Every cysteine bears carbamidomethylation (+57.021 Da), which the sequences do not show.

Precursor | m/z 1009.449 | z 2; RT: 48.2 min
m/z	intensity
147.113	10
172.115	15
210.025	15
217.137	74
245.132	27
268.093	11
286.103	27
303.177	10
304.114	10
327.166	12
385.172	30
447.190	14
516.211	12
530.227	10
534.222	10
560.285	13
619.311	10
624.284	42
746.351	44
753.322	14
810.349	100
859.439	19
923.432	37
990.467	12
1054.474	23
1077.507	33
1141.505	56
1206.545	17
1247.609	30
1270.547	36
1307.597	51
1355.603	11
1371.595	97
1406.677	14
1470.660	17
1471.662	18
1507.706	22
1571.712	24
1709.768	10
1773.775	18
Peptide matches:
#1 MLN[Deamidated]STVTESMIGEGCM[Oxidation]IK [confident]
Explained intensity: 82%
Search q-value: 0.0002
Protein's organism: Synechocystis sp.
Order not shown by the fragments: M1-L2, N3-S4, G14-I17
What each peak is:
147.113: y1+
217.137: a2+
245.132: b2+
286.103: internal N[Deamidated]ST-H2O
304.114: internal N[Deamidated]ST
447.190: b4+
530.227: b5-H2O+
560.285: y5-CH4SO+
624.284: y5+
746.351: y7-CH4SO+
753.322: y6+
810.349: y7+
859.439: y8-CH4SO+
923.432: y8+
1054.474: y9+
1077.507: y10-CH4SO+
1141.505: y10+
1206.545: y11-CH4SO+
1270.547: y11+
1307.597: y12-CH4SO+
1371.595: y12+
1470.660: y13+
1471.662: y13+ iso1
1507.706: y14-CH4SO+
1571.712: y14+
1709.768: y16-CH4SO+
1773.775: y16+

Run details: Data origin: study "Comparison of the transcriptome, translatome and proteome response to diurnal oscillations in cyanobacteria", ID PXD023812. Organism of origin: Synechocystis sp. PCC 6803 substr. GT-I. Protease for the digest: trypsin. Recorded with HCD fragmentation (instrument: Q Exactive HF).